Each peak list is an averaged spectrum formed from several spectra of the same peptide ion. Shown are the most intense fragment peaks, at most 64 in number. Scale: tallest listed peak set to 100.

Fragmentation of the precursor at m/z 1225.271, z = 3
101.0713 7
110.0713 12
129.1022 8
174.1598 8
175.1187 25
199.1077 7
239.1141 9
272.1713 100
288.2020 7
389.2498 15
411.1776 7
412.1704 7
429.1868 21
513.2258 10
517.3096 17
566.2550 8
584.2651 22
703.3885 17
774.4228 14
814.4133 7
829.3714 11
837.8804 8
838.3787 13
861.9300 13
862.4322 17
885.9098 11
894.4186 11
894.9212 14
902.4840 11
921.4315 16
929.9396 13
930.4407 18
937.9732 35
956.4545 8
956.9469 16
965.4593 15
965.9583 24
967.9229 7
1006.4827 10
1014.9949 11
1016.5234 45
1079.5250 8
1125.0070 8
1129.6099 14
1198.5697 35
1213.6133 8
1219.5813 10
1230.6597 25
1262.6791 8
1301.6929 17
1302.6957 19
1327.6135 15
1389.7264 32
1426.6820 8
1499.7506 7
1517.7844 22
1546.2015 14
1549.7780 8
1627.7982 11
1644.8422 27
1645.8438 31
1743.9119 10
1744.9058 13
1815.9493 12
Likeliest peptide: QYHPDKFASGSQAEQLAAVQQSATIN(deam)QAWQTLR
Chance of being right: 55%
Could also be: QYHPDKFASGSQAEQLAAVQ(deam)QSATINQAWQTLR (20%); QYHPDKFASGSQAEQLAAVQQ(deam)SATINQAWQTLR (20%)
Same sequence; the site is what is uncertain.
Protein's organism: Escherichia coli
Identified fragments for the leading candidate: {"101.0713": "a_1", "110.0713": "Imm-H", "175.1187": "y_1", "288.2020": "y_2", "389.2498": "y_3", "411.1776": "b_3-H2O", "412.1704": "b_3-NH3", "429.1868": "b_3", "517.3096": "y_4", "566.2550": "b_10++", "703.3885": "y_5", "774.4228": "y_6", "814.4133": "y_14-H2O++", "829.3714": "b_15-NH3++", "837.8804": "b_15++", "838.3787": "b_15++ 13C", "885.9098": "b_16-NH3++", "894.4186": "b_16++", "894.9212": "b_16++ 13C", "902.4840": "y_7", "921.4315": "b_17-NH3++", "929.9396": "b_17++", "930.4407": "b_17++ 13C", "956.4545": "b_18-H2O++", "956.9469": "b_18-NH3++", "965.4593": "b_18++", "965.9583": "b_18++ 13C", "1006.4827": "b_19-NH3++", "1014.9949": "b_19++", "1213.6133": "y_10-H2O", "1219.5813": "p-NH3+++", "1302.6957": "y_11", "1389.7264": "y_12", "1499.7506": "y_13-H2O", "1517.7844": "y_13", "1627.7982": "y_14-H2O", "1645.8438": "y_14", "1744.9058": "y_15", "1815.9493": "y_16"}

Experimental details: Origin (species): Escherichia coli. These are HCD spectra.